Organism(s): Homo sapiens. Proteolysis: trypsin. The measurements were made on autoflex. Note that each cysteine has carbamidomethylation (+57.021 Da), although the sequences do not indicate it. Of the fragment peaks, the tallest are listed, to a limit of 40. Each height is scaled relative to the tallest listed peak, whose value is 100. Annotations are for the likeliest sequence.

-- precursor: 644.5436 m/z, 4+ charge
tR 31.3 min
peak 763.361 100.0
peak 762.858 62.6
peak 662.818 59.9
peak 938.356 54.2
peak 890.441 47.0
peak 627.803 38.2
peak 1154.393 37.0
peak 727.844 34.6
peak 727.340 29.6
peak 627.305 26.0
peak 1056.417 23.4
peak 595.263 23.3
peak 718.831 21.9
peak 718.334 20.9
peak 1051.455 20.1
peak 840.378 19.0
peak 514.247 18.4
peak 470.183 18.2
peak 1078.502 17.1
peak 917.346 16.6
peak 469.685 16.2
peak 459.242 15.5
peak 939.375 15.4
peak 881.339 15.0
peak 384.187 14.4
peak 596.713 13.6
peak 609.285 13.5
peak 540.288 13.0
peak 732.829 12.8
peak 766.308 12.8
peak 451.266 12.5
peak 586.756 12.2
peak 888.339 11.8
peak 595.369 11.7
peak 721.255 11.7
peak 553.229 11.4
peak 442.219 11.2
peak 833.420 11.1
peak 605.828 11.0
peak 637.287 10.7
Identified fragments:
mz,ion
763.361,y(14)++ M+1
762.858,y(14)++
662.818,y(12)++
938.356,b(8)
890.441,y(8)
627.803,y(11)++ M+1
727.844,y(13)++ M+1
727.340,y(13)++
627.305,y(11)++
718.831,y(13)-NH3++
718.334,y(13)-H2O++
1051.455,b(9)
840.378,b(8)-H3PO4
514.247,y(9)++
470.183,b(8)++ M+1
469.685,b(8)++
459.242,y(3)
881.339,b(7)
766.308,b(6)
553.229,b(10)-NH3++
442.219,y(12)+++
833.420,y(7)
ID: ALRS(+79.97)EEDGLAEAPEHGTTATFHR, probability 99%
Chemical formula: C105H164N33O41P | Monoisotopic mass: 2574.1500 Da | Matched intensity: 70% | Taxon: Homo sapiens | Observed mass: 2574.145 Da | Cleavage: one end was not made by the enzyme | Order taken from the database: A1-E6, P13-E14, T17-T20, F21-R23